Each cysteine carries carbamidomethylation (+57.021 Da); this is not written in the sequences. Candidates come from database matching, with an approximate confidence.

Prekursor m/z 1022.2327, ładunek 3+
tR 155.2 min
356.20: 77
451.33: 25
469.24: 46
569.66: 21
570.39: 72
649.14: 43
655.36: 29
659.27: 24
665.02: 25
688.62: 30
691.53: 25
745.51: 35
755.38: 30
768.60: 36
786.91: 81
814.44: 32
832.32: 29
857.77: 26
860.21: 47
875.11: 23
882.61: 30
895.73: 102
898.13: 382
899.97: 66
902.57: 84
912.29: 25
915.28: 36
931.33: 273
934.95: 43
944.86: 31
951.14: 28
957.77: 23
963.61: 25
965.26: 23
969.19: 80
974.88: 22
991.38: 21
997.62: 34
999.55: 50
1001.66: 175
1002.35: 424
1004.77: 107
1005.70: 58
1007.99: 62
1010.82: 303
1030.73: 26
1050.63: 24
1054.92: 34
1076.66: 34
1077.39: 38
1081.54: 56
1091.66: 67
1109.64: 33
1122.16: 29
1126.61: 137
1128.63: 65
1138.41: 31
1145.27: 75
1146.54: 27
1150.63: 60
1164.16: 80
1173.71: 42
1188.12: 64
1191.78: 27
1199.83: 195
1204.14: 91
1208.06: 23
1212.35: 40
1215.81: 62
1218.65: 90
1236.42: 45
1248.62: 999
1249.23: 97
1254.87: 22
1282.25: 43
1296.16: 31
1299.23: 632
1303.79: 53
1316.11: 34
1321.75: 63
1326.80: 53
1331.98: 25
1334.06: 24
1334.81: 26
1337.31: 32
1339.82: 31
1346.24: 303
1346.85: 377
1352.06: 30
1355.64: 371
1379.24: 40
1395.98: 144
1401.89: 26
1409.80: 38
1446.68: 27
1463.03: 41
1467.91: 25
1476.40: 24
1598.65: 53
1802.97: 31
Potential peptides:
1. [Carbamyl]-VNVLTPFVPAELIGEDKIEQLVLEEVK, 0.40
2. other, 0.60
Peaks accounted for:
mz,ion
356.20,b3
451.33,b4-H2O
469.24,b4
570.39,b5
786.91,y13++
814.44,b7
895.73,b8-H2O
898.13,y24-H2O+++
931.33,y25-H2O+++ or y25-NH3+++
957.77,y8
969.19,y26-H2O+++
1010.82,b9
1076.66,y19++
1081.54,b10
1126.61,y20++
1199.83,y10 or y21++
1248.62,y22++
1355.64,y24++
1395.98,y25-H2O++

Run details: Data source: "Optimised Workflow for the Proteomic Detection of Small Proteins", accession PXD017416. The sample material stems from Bacillus subtilis subsp. subtilis str. 168. Sample details: strain: 168 trp+; material: cells; extract: Lys-C digest; method: LTQ Orbitrap Elite, CID. How were the ions fragmented? By CID. Low-resolution MS/MS; allow 0.5 m/z on fragment masses.